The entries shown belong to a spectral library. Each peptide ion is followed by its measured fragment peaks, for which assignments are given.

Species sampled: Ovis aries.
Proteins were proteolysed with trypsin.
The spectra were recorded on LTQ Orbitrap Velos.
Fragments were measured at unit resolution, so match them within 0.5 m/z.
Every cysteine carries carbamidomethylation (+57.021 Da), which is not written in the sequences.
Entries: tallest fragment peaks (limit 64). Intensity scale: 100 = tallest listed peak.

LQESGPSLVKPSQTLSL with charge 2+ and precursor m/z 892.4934
371.3 | 29% "b3"
509.4 | 45%
515.3 | 22% "b5"
527.4 | 33%
542.3 | 37%
637.3 | 34%
644.8 | 22%
650.6 | 28%
652.5 | 34%
655.6 | 95%
670.6 | 35%
681.6 | 25% "b7-H2O"
709.6 | 24%
718.3 | 41%
727.3 | 24% "b14²⁺"
742.6 | 48%
745.5 | 100% "y7"
754.7 | 23%
765.7 | 46%
768.6 | 22%
774.5 | 31%
775.5 | 34%
776.5 | 31%
783.5 | 22% "b15²⁺"
794.6 | 53%
798.6 | 33%
810.4 | 22%
812.6 | 46% "b8"
823.3 | 25%
827.0 | 31%
837.4 | 42%
847.9 | 37%
855.6 | 72%
858.5 | 40%
859.7 | 26%
861.5 | 37%
865.1 | 29%
894.6 | 23% "b9-NH3"
911.6 | 90% "b9"
917.4 | 28%
972.6 | 91% "y9"
976.1 | 30%
1039.7 | 99% "b10"
1040.7 | 25% "b10 iso1"
1061.4 | 29%
1085.8 | 64% "y10"
1095.5 | 30%
1113.3 | 54%
1114.2 | 71%
1115.3 | 43%
1122.3 | 58%
1170.2 | 26%
1179.0 | 26%
1193.5 | 24%
1195.9 | 33%
1206.1 | 32%
1214.5 | 78%
1215.4 | 50%
1269.9 | 44% "y12"
1318.3 | 28%
1326.9 | 68% "y13"
1352.0 | 24% "b13"
1414.1 | 43% "y14"
1543.0 | 31% "y15"
Match probability: 99%

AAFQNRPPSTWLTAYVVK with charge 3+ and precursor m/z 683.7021
245.1 | 15%
261.2 | 17%
276.1 | 30%
435.3 | 26%
499.5 | 16%
508.4 | 31% "y4"
517.5 | 21%
527.5 | 14%
536.0 | 15% "b10²⁺"
546.3 | 14%
554.0 | 17%
569.4 | 18%
579.4 | 42% "y5"
580.7 | 22%
601.5 | 23%
603.1 | 17%
610.6 | 20%
611.6 | 17%
614.6 | 20%
620.4 | 20%
622.7 | 15%
624.6 | 28%
627.5 | 15%
629.0 | 35% "b11²⁺"
630.5 | 14%
636.6 | 37% "y16³⁺"
638.5 | 18%
639.5 | 15%
643.6 | 20%
647.5 | 15%
653.2 | 26%
654.1 | 21%
655.4 | 15%
688.5 | 20% "b6"
759.6 | 38% "y13²⁺"
769.6 | 17%
771.7 | 15% "b14²⁺"
775.8 | 14%
793.5 | 100% "y7"
794.5 | 15% "y7 iso1"
807.5 | 18%
816.5 | 77% "y14²⁺"
817.1 | 39%
825.6 | 15%
850.5 | 32%
863.0 | 16%
873.7 | 16%
875.3 | 15%
877.7 | 15%
878.6 | 14%
880.7 | 94% "y15²⁺"
882.2 | 14%
886.9 | 16%
895.2 | 18%
921.3 | 14%
936.8 | 16%
954.1 | 15% "y16²⁺"
954.7 | 17%
979.6 | 45% "y8"
991.5 | 15%
1070.7 | 15% "b10"
1080.8 | 15% "y9"
1084.8 | 21%
1085.8 | 14%
Match probability: 99%